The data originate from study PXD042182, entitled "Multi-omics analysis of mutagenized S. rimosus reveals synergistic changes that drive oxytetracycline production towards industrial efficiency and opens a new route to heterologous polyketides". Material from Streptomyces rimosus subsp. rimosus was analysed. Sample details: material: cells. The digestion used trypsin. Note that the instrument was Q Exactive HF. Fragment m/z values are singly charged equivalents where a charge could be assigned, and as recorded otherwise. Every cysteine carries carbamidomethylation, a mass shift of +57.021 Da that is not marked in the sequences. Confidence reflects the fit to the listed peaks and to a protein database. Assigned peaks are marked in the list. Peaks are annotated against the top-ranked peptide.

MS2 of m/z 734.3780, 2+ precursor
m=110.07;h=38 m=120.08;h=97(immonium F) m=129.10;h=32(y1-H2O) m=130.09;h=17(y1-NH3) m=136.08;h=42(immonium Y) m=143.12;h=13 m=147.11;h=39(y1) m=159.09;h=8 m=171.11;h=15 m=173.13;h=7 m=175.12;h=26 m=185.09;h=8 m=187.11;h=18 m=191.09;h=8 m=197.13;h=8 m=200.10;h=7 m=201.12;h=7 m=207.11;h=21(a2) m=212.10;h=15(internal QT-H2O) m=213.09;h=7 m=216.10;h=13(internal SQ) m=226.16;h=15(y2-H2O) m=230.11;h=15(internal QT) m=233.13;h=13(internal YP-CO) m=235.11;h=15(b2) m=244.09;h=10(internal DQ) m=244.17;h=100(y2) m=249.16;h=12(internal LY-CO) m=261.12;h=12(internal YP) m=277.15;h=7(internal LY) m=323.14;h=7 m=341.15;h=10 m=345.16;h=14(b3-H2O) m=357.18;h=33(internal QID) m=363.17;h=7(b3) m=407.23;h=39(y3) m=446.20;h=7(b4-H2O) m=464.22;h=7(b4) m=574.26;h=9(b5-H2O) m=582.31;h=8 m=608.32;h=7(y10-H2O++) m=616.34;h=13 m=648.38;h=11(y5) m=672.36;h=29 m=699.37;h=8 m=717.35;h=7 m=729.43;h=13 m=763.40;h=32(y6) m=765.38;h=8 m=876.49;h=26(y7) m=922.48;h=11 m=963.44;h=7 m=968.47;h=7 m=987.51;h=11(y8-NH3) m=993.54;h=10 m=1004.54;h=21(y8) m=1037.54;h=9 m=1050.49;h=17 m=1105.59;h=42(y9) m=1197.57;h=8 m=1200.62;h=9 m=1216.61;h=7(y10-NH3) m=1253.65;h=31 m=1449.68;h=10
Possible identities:
#1 FSQTQIDQLYPK	0.99
Modified residues: none; Chemical formula: C67H102N16O21; Theoretical neutral mass: 1466.7405 Da; Bond coverage: 9 of 11; Source protein: Acyl-homoserine lactone acylase QuiP (quiP, A0ABY3Z5H8); Location: 227-238; Taxon: Streptomyces rimosus; Precursor neutral mass: 1466.741 Da; Residues the ladder does not order: F1-S2, Q8-L9